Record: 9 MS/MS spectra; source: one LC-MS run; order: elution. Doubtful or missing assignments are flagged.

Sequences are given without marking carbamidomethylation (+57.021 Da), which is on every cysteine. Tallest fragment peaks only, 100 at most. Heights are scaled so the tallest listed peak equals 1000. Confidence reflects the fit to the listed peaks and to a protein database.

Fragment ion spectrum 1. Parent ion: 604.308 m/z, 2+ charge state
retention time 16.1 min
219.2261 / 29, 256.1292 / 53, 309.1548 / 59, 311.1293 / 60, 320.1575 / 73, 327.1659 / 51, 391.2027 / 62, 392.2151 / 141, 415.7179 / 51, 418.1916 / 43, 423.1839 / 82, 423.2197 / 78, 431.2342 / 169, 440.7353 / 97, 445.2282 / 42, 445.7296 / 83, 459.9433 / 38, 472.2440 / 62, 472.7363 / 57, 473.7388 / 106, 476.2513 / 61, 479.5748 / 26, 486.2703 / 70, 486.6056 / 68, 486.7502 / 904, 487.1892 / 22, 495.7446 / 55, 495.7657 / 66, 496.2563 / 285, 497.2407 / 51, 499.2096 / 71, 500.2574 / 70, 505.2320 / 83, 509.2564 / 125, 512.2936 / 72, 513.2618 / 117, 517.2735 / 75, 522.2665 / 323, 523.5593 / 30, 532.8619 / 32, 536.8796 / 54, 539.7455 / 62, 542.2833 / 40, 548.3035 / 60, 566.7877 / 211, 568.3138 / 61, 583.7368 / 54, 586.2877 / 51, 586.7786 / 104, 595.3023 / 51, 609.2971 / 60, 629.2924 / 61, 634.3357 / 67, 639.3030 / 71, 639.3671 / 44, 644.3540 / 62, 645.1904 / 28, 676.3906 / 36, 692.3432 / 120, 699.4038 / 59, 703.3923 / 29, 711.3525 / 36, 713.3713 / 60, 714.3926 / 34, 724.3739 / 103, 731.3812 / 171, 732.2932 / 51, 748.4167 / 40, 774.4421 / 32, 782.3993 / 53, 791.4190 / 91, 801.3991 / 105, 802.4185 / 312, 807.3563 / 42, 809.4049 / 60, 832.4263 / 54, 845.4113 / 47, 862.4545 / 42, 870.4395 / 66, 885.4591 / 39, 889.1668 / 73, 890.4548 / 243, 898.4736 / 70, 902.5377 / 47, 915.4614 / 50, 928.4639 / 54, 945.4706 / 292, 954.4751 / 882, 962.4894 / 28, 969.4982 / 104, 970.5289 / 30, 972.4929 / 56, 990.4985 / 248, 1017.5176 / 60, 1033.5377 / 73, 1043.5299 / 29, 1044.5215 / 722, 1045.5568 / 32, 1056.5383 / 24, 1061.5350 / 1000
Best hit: no reliable match

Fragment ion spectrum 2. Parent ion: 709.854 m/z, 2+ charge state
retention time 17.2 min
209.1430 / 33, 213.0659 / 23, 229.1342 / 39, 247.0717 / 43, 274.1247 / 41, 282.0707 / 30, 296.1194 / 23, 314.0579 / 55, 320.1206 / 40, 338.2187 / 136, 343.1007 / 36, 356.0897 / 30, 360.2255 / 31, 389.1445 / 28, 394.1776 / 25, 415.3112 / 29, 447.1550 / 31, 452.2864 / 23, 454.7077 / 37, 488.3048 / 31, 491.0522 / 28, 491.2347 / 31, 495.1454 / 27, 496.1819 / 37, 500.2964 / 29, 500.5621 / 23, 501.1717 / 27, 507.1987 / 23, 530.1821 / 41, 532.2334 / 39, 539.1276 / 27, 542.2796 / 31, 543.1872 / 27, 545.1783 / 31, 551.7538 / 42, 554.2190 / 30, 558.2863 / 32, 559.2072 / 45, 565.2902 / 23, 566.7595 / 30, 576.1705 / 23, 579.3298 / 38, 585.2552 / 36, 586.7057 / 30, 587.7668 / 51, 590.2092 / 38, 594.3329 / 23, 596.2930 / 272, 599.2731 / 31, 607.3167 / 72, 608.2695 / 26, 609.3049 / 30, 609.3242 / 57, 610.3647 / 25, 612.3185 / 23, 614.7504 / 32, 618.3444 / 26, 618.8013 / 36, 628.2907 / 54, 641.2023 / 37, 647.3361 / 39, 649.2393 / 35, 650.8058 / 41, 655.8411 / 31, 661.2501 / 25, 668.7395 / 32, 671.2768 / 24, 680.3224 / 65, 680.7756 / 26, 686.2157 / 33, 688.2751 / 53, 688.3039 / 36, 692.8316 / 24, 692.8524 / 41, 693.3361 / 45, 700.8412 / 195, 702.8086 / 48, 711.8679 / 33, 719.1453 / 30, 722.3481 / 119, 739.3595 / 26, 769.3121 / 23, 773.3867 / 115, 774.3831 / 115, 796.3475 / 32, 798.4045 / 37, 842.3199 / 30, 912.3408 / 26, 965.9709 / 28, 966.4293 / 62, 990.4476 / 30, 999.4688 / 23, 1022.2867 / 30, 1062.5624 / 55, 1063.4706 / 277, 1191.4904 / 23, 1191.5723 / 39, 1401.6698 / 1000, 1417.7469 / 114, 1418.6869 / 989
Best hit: no peptide assigned

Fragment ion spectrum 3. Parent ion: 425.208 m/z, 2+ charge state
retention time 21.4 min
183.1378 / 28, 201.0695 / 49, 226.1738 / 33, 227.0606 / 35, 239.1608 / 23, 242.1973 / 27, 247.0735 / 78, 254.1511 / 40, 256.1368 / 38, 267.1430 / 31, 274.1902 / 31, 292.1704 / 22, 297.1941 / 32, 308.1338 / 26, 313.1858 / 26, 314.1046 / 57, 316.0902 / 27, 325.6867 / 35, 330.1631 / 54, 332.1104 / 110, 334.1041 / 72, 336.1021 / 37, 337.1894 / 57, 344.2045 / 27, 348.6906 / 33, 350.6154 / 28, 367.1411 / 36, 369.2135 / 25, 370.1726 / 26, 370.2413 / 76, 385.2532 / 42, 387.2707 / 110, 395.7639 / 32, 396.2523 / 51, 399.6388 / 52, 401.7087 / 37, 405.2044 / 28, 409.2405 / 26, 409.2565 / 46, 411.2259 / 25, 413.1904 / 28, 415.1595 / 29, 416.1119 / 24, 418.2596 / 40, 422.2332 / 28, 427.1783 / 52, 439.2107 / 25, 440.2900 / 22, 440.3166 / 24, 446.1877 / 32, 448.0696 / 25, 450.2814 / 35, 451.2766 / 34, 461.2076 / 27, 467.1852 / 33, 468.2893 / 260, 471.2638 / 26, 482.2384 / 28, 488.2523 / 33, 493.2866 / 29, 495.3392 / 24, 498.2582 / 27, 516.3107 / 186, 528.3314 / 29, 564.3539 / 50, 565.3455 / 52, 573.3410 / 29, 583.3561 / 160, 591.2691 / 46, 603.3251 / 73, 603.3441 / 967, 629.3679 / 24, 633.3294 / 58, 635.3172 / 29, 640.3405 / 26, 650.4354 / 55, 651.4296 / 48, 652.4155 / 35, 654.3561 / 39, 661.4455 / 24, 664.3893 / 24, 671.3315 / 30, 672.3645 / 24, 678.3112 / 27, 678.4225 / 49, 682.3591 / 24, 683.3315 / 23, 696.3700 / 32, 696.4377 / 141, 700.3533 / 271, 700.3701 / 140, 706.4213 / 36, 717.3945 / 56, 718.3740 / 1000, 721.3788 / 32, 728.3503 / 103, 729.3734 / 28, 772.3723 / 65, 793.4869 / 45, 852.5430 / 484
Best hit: unassigned

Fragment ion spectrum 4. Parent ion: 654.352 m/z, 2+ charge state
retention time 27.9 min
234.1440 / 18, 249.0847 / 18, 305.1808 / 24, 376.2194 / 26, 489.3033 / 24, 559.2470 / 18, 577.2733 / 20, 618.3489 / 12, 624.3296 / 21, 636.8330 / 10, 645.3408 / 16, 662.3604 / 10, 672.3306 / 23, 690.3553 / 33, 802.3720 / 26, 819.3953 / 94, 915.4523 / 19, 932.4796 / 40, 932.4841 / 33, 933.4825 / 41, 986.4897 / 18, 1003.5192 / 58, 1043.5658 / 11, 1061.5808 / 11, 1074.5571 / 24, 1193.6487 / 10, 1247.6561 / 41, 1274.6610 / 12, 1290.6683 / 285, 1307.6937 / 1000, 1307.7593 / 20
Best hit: THQIRVHMASK, less likely
Peak identities: 234.1440 [y2] | 305.1808 [y3] | 618.3489 [b5-H2O] | 645.3408 [prec-H2O^2] | 986.4897 [b8-NH3] | 1003.5192 [b8] | 1074.5571 [b9] | 1307.6937 [prec]

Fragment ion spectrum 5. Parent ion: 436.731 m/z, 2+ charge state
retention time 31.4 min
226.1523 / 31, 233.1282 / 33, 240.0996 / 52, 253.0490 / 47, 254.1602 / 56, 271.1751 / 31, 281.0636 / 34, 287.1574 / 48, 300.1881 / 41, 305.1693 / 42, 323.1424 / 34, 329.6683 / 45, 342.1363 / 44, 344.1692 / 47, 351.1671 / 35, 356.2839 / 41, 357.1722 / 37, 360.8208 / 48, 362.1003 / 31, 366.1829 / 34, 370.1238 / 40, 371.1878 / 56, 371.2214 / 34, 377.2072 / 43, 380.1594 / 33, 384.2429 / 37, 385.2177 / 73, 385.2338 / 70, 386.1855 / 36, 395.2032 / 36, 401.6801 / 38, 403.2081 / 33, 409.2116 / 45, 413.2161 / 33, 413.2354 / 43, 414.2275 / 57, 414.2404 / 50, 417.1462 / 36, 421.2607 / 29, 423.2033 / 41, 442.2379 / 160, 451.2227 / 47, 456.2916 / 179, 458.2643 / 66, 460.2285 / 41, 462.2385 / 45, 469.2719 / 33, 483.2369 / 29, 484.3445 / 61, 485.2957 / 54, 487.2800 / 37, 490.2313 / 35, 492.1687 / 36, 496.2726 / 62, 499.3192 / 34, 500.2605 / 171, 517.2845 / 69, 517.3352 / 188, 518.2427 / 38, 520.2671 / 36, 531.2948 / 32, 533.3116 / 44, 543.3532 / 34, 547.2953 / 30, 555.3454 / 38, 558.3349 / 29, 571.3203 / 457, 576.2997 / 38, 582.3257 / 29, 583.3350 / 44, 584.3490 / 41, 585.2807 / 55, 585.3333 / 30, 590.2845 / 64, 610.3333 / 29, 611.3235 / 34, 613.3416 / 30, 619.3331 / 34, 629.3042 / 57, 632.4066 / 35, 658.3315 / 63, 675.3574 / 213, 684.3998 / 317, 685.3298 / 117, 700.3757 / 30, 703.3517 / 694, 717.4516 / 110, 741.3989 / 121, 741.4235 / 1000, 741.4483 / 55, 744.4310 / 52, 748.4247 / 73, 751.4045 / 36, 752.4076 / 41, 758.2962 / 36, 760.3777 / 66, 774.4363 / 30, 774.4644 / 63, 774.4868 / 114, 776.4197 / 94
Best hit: none found

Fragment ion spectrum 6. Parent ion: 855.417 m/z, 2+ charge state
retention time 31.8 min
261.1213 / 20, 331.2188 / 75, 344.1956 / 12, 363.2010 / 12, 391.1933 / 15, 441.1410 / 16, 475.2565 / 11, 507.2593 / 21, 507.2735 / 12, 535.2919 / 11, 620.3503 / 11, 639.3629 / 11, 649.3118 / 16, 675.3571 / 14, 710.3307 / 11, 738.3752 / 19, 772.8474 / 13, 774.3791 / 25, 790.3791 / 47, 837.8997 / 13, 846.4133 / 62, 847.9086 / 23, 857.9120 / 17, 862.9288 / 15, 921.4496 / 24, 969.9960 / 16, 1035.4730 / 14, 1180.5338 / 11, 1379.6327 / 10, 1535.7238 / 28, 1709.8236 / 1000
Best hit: unassigned

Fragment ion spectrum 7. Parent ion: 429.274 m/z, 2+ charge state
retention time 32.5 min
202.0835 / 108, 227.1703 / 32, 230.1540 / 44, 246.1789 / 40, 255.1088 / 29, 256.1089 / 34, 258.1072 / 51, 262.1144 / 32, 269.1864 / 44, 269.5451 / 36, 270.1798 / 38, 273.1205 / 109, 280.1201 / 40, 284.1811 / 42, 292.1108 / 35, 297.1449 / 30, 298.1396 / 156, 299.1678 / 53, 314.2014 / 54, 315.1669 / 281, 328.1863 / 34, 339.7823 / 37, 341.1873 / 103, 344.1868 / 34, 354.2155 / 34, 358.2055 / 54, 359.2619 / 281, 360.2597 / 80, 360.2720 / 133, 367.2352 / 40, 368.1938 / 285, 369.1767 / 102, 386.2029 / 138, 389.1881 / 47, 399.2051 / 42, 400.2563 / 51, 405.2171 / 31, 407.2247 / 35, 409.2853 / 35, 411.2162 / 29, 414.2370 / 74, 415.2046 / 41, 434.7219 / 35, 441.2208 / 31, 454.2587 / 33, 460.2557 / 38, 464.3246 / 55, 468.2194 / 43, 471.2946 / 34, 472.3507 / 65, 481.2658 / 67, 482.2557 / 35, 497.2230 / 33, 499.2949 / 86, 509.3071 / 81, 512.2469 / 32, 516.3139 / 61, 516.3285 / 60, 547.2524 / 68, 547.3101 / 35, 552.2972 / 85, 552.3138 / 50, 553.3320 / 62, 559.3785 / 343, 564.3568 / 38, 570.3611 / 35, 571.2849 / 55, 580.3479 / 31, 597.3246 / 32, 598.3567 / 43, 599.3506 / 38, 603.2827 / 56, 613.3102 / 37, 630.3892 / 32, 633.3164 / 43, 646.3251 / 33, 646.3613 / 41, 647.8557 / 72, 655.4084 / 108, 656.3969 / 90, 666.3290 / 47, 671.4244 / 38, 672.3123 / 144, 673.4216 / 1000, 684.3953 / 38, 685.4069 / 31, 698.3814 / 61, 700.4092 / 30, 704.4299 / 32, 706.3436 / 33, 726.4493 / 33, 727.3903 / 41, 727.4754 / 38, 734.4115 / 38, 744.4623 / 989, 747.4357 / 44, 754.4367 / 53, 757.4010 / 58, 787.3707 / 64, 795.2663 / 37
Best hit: no reliable match

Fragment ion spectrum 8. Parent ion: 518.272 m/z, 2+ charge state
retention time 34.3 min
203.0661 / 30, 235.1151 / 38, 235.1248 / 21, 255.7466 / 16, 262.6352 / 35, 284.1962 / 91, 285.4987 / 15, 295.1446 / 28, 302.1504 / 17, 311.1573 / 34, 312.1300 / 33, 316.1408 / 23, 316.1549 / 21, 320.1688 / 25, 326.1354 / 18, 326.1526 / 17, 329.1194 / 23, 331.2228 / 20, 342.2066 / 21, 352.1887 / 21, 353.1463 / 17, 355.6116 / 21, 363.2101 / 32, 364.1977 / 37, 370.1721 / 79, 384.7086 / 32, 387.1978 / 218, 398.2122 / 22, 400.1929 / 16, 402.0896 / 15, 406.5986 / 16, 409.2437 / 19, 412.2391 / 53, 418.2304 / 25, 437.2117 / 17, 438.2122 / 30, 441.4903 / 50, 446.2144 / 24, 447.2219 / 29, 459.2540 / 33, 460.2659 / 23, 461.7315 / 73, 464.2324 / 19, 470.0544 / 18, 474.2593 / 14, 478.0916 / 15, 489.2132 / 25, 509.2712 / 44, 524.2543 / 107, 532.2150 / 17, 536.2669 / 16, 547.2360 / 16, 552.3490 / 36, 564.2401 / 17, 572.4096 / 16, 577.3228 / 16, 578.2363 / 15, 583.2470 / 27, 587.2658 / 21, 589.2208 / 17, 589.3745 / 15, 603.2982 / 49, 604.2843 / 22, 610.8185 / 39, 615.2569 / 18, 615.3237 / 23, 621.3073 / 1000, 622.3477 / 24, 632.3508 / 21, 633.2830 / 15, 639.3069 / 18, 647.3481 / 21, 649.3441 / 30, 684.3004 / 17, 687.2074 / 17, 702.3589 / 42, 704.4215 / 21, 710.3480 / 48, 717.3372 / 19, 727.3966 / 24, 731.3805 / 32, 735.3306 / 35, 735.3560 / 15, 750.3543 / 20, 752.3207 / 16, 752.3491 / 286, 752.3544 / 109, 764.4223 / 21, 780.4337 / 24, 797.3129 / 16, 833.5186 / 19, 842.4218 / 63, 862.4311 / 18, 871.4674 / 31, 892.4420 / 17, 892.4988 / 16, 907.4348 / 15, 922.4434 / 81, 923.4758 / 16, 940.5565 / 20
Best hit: unidentified

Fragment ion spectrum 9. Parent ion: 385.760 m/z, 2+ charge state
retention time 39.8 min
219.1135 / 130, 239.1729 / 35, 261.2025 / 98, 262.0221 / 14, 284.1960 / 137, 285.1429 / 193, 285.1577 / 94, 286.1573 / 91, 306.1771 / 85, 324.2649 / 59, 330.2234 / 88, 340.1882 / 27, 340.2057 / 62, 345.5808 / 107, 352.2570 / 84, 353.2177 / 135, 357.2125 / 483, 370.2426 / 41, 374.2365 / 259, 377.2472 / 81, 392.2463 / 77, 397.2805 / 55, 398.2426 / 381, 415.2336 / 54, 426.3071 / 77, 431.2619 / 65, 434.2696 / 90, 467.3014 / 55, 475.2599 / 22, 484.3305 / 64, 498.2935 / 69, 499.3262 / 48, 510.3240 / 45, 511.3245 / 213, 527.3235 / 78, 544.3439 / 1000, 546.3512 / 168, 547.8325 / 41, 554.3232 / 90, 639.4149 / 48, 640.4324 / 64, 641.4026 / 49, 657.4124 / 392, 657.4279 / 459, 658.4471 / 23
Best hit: not identified

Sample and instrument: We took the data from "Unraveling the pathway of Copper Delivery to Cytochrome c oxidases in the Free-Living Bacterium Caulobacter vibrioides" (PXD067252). Organism(s): Caulobacter vibrioides NA1000. Sample conditions: strain: NA1000; material: whole cells. The peptides come from proteins digested with trypsin. The mass spectrometer used for acquisition was timsTOF Pro.